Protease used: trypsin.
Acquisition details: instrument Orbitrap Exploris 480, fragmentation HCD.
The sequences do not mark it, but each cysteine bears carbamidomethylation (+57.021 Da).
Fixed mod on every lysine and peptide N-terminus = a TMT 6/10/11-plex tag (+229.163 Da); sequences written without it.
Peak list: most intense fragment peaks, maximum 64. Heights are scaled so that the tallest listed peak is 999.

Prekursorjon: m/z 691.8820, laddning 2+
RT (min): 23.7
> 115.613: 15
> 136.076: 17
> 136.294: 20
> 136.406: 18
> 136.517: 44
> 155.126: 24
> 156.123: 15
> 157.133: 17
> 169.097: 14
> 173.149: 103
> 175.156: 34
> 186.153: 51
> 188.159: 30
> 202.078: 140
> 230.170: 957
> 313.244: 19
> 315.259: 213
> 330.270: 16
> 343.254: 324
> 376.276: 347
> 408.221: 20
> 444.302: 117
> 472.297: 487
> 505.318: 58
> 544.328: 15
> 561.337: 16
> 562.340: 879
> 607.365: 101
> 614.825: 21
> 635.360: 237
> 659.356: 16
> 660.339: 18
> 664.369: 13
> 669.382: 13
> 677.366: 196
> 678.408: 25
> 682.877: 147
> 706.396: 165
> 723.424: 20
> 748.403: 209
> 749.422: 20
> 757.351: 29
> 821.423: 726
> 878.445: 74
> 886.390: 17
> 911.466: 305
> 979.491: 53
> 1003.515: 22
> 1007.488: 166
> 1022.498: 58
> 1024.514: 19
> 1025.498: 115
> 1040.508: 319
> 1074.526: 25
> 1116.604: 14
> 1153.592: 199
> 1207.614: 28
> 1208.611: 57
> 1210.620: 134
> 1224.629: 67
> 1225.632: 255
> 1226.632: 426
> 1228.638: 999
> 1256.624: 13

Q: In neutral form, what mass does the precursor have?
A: A neutral mass of 1381.749 Da follows from (m/z − 1.00728) × 2.

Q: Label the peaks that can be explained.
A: 230.170 is tag ion; 562.340 is y3; 821.423 is b5; 472.297 is b2; 376.276 is y1; 343.254 is b1; 1040.508 is y7; 911.466 is y6; 635.360 is b3; 315.259 is a1; 748.403 is y5; 677.366 is y4; 1007.488 is b7; 706.396 is b4; 682.877 is parent-18^2; 444.302 is a2; 607.365 is a3; 878.445 is b6; 505.318 is y2; 1022.498 is y7-18; 979.491 is a7; 660.339 is y4-17; 136.076 is Imm-Y; 659.356 is y4-18; 544.328 is y3-18

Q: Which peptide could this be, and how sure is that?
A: LEYADGEK [0.99]

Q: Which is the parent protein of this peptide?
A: Large ribosomal subunit protein uL2 (rplB, A0A1Z3W7B8, Chryseobacterium indologenes), residues 94 to 101 (shared; other genes: 1).